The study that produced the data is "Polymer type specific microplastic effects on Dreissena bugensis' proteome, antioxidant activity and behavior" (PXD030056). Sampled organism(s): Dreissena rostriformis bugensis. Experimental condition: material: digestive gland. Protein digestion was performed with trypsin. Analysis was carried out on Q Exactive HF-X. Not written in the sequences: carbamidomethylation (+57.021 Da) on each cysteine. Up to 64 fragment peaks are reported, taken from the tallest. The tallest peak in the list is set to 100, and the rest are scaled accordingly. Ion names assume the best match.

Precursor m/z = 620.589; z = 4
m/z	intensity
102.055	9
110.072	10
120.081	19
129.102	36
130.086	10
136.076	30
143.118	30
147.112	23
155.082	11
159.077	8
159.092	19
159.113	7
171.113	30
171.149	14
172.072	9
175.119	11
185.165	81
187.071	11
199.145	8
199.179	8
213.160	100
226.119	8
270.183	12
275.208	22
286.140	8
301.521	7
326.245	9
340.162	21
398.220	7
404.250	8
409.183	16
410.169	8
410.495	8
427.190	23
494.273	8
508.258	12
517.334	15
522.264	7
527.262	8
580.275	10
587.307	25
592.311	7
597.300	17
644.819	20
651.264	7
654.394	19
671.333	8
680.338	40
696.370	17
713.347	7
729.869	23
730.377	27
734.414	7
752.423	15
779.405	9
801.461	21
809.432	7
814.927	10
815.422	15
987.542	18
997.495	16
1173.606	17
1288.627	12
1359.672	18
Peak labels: {"y1 +K": 147.112, "y2 +K": 275.208, "y3 +E": 404.250, "y4 +L": 517.334, "y5 +H": 654.394, "y6 +F": 801.461, "y7 +W": 987.542, "y7++": 494.273, "y9 +GE": 1173.606, "y9++": 587.307, "y10 +D": 1288.627, "y10++": 644.819, "y11 +A": 1359.672, "y11++": 680.338, "y12++ +V": 729.869, "y13++ +V": 779.405, "y14++ +A": 814.927, "b2 +VI": 213.160, "b3 +I": 326.245, "b8": 752.423, "y1-H2O": 129.102, "y1-NH3": 130.086, "y11-H2O++": 671.333, "b8-H2O": 734.414, "a2": 185.165, "int AV-CO": 143.118, "int AD-CO": 159.077, "int AV": 171.113, "int VV-CO": 171.149, "int AD": 187.071, "int VV": 199.145, "int VAV": 270.183, "int VAD": 286.140, "int FHL": 398.220, "int FHLE": 527.262, "Imm-E": 102.055, "Imm-H": 110.072, "Imm-F": 120.081, "Imm-W": 159.092, "y14++ M+1": 815.422}
ID: VIIP(ox)GANAVAVVADGEWFHLEKK (prob. 70%) / none of these (prob. 30%)
Precursor neutral mass: 2478.327 Da